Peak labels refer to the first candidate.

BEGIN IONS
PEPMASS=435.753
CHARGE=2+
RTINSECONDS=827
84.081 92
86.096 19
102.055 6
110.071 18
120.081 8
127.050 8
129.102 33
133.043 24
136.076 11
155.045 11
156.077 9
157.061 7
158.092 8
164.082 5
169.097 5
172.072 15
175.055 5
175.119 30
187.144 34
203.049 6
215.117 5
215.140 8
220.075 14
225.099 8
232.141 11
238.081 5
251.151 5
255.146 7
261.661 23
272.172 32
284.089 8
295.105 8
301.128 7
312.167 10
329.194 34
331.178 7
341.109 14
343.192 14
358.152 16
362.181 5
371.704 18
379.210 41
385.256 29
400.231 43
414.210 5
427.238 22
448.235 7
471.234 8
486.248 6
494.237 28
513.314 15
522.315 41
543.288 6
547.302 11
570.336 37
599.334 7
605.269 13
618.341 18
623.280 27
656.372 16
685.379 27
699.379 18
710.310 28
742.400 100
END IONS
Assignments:
m/z 175.119: y1
m/z 272.172: y2
m/z 385.256: y3
m/z 522.315: y4
m/z 261.661: y4++
m/z 685.379: y5
m/z 343.192: y5++
m/z 742.400: y6
m/z 371.704: y6++
m/z 486.248: b4
m/z 599.334: b5
m/z 158.092: y1-NH3
m/z 255.146: y2-NH3
m/z 169.097: b2-NH3
m/z 331.178: b3-H2O
m/z 427.238: prec-NH3++
m/z 358.152: int. GYH
m/z 471.234: int. GYHL
m/z 84.081: immonium K-NH3
m/z 86.096: immonium L/I
m/z 110.071: immonium H
m/z 136.076: immonium Y
Top hit: KGYHLPR
Chance of being right: 99%
Close rivals: none found
Cleavages seen: 6 of 6 | Organism: Toxoplasma gondii | Order not fixed by the main ion series: none
Probably mixed in: C(cam)SEDFGR, 2+, precursor 435.67. Ions: y2 232.141, y3 379.210, y4 494.237, y5 623.280, y6 710.310

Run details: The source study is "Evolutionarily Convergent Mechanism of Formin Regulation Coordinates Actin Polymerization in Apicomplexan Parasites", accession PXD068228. The biological source of the sample is Toxoplasma gondii ME49. The sample: strain: ME49; extract: in-gel tryptic digest. Proteolysis was carried out with trypsin. Analysis was carried out on Orbitrap Eclipse.